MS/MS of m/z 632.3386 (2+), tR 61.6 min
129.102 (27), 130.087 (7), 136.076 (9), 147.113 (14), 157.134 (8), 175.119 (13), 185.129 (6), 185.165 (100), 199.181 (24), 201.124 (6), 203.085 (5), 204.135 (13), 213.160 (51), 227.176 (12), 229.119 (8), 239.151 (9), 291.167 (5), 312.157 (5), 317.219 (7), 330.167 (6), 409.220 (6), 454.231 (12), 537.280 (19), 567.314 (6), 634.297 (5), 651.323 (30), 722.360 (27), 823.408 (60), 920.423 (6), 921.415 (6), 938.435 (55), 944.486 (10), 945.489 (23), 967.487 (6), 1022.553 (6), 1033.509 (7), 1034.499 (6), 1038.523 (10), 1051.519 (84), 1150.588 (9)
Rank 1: IVLDTANGAAYR
Conf.: 0.99
Modified residues: none; Theoretical neutral mass: 1262.6619 Da; Explained intensity: 71%; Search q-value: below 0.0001; Protein match: Phosphoglucosamine mutase (glmM, Q8R6A7); Stretches of unproven order: G8-A9, A10-Y11
Fragment assignments: [(136.076, "imm. Y"), (175.119, "y1+"), (185.165, "a2+"), (201.124, "internal-LD-CO"), (213.160, "b2+"), (229.119, "internal-LD"), (312.157, "internal-LDT-H2O"), (330.167, "internal-LDT"), (409.220, "y3+"), (537.280, "y5+"), (634.297, "y6-NH3+"), (651.323, "y6+"), (722.360, "y7+"), (823.408, "y8+"), (920.423, "y9-H2O+"), (921.415, "y9-NH3+"), (938.435, "y9+"), (1033.509, "y10-H2O+"), (1034.499, "y10-NH3+"), (1051.519, "y10+"), (1150.588, "y11+")]
Probable co-eluting peptide: LLATNNALYGSK, charge 2, m/z 632.84; its peaks: y1+ 147.113, b2+ 227.176, y3+ 291.167, y4+ 454.231, y5+ 567.314, y9+ 967.487, y10+ 1038.523

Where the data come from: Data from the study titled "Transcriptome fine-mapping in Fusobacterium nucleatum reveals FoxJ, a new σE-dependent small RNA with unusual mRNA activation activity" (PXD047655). In terms of species, the sample is from Fusobacterium nucleatum subsp. nucleatum ATCC 23726. Sample details: strain: ATCC 23726; material: cells; genome: NZ_CP028109.1. The protease here was trypsin. Setup: Orbitrap Fusion, HCD.